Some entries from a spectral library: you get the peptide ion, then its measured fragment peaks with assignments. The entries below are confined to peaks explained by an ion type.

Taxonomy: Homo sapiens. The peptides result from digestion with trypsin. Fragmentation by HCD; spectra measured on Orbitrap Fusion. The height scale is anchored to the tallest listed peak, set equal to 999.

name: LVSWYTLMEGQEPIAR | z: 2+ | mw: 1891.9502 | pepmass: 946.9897
#Mass, Height, annotation
136.077, 216, imm(Y)
159.093, 455, imm(W)
175.121, 450, y1
185.168, 403, a2
213.161, 263, b2
246.157, 212, y2
315.131, 282, internal EGQ
770.426, 525, y7
899.452, 499, y8
1030.517, 999, y9
1143.578, 314, y10
1244.649, 669, y11
1407.680, 772, y12
Probability: 0.99